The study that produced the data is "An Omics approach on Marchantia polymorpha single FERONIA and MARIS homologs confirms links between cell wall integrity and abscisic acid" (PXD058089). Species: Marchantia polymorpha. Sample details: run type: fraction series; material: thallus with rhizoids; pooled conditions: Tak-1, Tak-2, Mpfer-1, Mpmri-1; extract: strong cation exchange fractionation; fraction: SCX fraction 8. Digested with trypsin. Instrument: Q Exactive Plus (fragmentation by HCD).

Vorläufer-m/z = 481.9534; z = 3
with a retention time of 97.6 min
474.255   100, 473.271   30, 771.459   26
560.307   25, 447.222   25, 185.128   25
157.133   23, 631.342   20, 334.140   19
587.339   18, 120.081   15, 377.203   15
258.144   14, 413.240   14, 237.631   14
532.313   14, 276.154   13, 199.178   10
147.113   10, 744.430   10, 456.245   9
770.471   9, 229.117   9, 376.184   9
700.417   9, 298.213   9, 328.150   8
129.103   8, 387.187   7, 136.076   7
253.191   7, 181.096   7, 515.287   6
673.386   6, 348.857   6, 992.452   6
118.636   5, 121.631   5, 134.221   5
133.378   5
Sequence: LAFDLIALIPTQ[Deamidated]K
Conf.: 0.99
Mods: deamidation on Q12; Formula: C69H114N14O19; Calculated mass: 1442.8385 Da; Precursor mass error: -0.1 ppm; Share of listed intensity explained: 77%; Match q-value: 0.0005
Assigned peaks: y1 at 147.113, y2 at 276.154, y3 at 377.203, y4 at 474.255, y4^2+ at 237.631, y5 at 587.339, y6 at 700.417, y7 at 771.459, b2 at 185.128, b4 at 447.222, b5 at 560.307, b6 at 673.386, b7 at 744.430, y1-H2O at 129.103, y2-H2O at 258.144, y4-H2O at 456.245, y4-NH3^2+ at 229.117, a2 at 157.133, a5 at 532.313, internal-LIA at 298.213, internal-PTQ[Deamidated] at 328.150, internal-AFD at 334.140, internal-FDL at 376.184, internal-DLIA at 413.240, immonium F at 120.081